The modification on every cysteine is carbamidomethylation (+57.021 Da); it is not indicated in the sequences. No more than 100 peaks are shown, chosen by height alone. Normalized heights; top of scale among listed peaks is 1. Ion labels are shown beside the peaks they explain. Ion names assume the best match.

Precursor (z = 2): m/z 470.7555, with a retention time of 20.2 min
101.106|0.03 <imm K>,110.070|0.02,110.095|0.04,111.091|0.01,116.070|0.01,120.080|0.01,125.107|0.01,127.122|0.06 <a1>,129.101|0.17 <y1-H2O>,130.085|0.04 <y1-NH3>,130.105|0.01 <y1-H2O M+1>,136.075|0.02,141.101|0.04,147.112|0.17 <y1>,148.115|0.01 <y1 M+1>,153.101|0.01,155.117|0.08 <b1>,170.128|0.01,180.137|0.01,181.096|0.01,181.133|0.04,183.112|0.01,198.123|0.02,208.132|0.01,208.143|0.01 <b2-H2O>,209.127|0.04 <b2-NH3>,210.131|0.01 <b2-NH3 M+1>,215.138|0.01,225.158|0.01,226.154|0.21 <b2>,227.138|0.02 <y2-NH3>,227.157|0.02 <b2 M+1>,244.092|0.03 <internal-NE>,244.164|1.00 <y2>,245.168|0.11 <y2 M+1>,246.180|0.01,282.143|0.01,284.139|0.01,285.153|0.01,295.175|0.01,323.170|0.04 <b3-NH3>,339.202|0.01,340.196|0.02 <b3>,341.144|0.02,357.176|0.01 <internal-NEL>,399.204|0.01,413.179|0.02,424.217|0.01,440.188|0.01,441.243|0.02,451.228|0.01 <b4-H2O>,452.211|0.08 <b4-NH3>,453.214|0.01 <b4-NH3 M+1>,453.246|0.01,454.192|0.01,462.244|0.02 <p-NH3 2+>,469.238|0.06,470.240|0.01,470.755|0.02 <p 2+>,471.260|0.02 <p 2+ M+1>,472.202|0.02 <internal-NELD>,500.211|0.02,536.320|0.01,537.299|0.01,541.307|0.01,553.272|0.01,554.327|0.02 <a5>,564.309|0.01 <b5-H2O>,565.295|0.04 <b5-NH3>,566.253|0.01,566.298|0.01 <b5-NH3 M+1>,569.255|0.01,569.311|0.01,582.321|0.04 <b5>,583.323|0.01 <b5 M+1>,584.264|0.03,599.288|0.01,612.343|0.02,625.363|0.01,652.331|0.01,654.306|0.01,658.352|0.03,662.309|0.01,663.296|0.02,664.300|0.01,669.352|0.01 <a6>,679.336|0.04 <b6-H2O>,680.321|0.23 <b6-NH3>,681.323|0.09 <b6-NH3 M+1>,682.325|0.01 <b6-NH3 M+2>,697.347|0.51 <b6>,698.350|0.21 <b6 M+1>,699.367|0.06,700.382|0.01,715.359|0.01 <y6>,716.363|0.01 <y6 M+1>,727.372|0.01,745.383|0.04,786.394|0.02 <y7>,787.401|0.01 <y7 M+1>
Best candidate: [+26.0157]-KANELDPK 0.90
Calculated mass: 939.5025 Da
Precursor mass error: -6.5 ppm
Cleavages seen: 6 of 7
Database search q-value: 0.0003
Organism: Flavobacterium johnsoniae
Residues the ladder does not order: E4-L5

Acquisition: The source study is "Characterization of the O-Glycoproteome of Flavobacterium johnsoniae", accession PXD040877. Species of origin: Flavobacterium johnsoniae UW101. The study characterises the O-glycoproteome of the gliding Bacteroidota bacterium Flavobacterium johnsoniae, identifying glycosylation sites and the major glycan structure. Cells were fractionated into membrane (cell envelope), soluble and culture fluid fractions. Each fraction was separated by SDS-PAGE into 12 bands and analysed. Recorded for this sample: strain: UW101; material: soluble fraction; extract: SDS-PAGE gel bands, trypsin digest. Digestion protease: trypsin. The experiment used Orbitrap Fusion Lumos as its mass spectrometer.